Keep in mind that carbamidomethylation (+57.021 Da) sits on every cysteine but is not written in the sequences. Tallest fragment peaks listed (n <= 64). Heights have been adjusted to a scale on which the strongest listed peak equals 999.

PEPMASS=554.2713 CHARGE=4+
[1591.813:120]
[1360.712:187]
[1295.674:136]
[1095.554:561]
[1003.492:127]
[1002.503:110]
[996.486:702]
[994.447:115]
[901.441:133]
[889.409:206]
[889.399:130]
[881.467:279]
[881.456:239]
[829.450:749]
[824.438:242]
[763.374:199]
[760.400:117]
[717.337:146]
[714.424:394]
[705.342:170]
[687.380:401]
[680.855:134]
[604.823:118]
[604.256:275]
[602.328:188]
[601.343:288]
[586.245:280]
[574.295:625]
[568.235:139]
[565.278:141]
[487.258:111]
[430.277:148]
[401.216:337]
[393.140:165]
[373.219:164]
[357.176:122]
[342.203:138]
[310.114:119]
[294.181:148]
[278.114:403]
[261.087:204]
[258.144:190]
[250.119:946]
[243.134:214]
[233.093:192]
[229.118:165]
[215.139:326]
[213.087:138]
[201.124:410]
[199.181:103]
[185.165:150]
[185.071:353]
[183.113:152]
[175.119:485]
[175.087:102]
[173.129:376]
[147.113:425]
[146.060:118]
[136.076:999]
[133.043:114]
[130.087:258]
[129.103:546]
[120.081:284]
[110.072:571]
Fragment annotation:
  175.119 y1
  373.219 y3
  487.258 y4
  574.295 y5
  687.380 y6
  824.438 y7
  881.456 y8
  996.486 y9
  1095.554 y10
  604.823 y11++
  1295.674 y12
  604.256 b6
  717.337 b7
  586.245 b6-H2O
  310.114 internal N[+0.9840]GH
  110.072 immonium H
Best match: KGDDSTLDSSLVN[+0.9840]GHISNPTR 0.99
Chemical formula: C90H148N28O37
Theoretical neutral mass: 2213.0560 Da
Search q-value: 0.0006
Residues the ladder does not order: K1-T6, D8-S9, P19-T20

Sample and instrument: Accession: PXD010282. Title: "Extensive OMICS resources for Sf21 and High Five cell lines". Species listed for the study: Spodoptera frugiperda and Trichoplusia ni. Conditions of this sample: strain: Sf21; material: cells; extract: tryptic peptides, high pH reversed-phase prefractionated; method: MaxQuant Andromeda peak list, HCD FTMS. Enzyme used for proteolysis: trypsin. These are deconvoluted peaks, so an ion of higher charge, the precursor included, can appear at its 1+ m/z.